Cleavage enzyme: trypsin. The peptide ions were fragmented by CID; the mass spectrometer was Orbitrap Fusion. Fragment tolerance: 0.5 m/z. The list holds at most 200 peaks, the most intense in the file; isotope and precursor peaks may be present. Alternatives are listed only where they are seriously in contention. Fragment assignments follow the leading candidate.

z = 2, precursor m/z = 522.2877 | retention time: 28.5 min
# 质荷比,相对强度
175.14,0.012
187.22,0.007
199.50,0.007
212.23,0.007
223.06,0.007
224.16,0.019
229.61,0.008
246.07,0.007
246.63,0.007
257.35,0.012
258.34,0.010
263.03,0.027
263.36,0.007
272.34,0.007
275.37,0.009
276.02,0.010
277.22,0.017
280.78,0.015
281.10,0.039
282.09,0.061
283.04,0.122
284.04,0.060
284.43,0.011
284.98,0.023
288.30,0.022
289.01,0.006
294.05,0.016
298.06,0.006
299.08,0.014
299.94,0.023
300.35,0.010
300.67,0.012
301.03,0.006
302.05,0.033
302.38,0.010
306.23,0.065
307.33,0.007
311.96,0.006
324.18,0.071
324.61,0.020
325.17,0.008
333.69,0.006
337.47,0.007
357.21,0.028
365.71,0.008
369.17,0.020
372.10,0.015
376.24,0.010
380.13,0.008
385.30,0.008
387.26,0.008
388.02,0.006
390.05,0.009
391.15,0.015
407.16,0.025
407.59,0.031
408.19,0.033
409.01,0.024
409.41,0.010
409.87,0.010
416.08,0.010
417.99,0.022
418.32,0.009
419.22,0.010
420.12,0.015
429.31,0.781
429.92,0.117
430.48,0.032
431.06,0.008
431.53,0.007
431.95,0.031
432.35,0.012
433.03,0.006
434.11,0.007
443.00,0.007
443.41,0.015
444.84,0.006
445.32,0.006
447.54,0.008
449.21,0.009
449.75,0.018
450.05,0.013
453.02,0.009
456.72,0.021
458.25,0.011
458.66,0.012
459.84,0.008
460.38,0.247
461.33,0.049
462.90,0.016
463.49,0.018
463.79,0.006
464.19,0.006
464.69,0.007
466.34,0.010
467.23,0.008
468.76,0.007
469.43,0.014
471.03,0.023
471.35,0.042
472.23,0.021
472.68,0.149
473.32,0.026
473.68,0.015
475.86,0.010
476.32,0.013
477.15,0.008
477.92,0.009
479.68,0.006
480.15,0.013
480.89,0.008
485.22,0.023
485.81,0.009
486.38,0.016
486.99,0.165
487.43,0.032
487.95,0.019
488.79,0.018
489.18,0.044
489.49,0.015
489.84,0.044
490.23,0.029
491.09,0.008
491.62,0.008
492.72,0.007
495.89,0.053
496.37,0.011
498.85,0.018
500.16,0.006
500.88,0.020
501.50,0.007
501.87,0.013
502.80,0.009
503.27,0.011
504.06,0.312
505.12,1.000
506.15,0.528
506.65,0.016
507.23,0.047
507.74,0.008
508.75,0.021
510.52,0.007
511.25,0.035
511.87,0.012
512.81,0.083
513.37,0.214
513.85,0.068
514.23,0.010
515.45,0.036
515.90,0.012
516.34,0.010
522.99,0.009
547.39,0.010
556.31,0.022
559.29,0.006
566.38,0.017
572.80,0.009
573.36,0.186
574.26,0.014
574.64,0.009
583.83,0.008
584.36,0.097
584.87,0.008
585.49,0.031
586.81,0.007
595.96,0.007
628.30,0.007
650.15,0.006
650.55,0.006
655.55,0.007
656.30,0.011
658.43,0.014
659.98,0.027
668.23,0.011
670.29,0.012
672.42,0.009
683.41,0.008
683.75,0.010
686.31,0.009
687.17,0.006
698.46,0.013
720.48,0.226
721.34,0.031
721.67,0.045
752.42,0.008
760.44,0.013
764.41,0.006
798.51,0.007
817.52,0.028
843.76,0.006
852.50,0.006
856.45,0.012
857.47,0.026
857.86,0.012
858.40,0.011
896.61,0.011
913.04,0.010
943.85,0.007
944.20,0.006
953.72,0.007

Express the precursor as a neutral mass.
The value is 1042.561 Da, the product of (m/z − 1.00728) and 2.

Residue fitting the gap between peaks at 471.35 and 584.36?
Delta = 113.01; match: leucine or isoleucine (L/I) (residue mass 113.08).

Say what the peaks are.
460.38 y4; 573.36 y5 +L; 720.48 y6 +F; 857.47 y7 +H; 429.31 y7++; 472.68 y8++ +S; 324.18 b3 +VSH; 471.35 b4 +F; 584.36 b5 +L; 306.23 b3-H2O; 513.37 precursor-H2O++; 461.33 y4 isotope; 574.26 y5 isotope; 721.34 y6 isotope

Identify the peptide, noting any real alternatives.
#1 VSHFLPTSR [99%]

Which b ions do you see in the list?
b3, b4 and b5.

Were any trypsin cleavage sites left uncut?
Count: 0.

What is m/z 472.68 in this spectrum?
m/z 472.68 = y8++; the last 8 residues (SHFLPTSR), charge 2+.